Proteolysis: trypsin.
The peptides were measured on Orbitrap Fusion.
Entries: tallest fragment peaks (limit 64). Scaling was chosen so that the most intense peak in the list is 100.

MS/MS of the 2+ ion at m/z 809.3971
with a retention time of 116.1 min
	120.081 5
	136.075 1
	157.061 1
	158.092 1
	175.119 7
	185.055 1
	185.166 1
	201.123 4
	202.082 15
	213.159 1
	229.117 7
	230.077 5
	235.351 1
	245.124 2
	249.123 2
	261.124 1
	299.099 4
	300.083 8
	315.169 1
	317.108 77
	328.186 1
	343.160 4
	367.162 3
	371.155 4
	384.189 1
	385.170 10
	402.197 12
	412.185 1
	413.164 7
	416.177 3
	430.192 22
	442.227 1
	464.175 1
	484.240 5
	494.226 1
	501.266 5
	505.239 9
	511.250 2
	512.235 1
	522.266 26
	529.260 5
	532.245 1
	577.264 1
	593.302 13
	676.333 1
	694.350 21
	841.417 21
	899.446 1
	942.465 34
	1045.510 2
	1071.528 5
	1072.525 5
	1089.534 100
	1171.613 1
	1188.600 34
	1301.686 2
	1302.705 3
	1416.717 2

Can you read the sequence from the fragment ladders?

Precursor (2+) at m/z 809.3971: neutral mass 1616.780 Da.

Series: y; read from: C-terminus; start: water plus a proton (19.018):
y1 175.119: +156.101 = R
y(n) 522.266: +347.147 = an unresolved gap
y(n) 593.302: +71.036 = A
y(n) 694.350: +101.048 = T
y(n) 841.417: +147.067 = F
y(n) 942.465: +101.048 = T
y(n) 1089.534: +147.069 = F
y(n) 1188.600: +99.066 = V
y(n) 1301.686: +113.086 = L/I
y(n) 1416.717: +115.031 = D
End of the y ladder to MH+: 201.07 = a gap (could be N + S, in either order)

In the b series, reading runs from the N-terminus and begins at a proton (1.007):
b2 202.082: +201.075 = a gap (could be N + S, in either order)
b3 317.108: +115.026 = D
b4 430.192: +113.084 = L/I
b5 529.260: +99.068 = V
b6 676.333: +147.073 = F

So far the sequence reads {201.075}DLVFTFTA{347.147}R, with masses in place of the unread parts. Any L could be I.

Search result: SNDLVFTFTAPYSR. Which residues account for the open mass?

The gap of 201.075 is SN, calculated 201.075.
The gap of 347.147 is PYS, calculated 347.148.
The peptide's calculated mass is 1616.783 Da.

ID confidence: near certain, 99%
Annotated peaks:
m/z 120.081: immonium F
m/z 136.075: immonium Y
m/z 158.092: y1-NH3
m/z 175.119: y1
m/z 185.055: b2-NH3
m/z 185.166: int LV-CO
m/z 201.123: int DL-CO
m/z 202.082: b2
m/z 213.159: int LV
m/z 229.117: int DL
m/z 230.077: int ND
m/z 245.124: y2-NH3
m/z 249.123: int FT
m/z 261.124: int PY
m/z 299.099: b3-H2O
m/z 300.083: b3-NH3
m/z 317.108: b3
m/z 328.186: int DLV
m/z 343.160: int NDL
m/z 402.197: a4
m/z 412.185: b4-H2O
m/z 413.164: b4-NH3
m/z 430.192: b4
m/z 442.227: int NDLV
m/z 501.266: a5
m/z 505.239: y4-NH3
m/z 511.250: b5-H2O
m/z 512.235: b5-NH3
m/z 522.266: y4
m/z 529.260: b5
m/z 593.302: y5
m/z 676.333: b6
m/z 694.350: y6
m/z 841.417: y7
m/z 942.465: y8
m/z 1071.528: y9-H2O
m/z 1072.525: y9-H2O iso1
m/z 1089.534: y9
m/z 1188.600: y10
m/z 1301.686: y11
m/z 1416.717: y12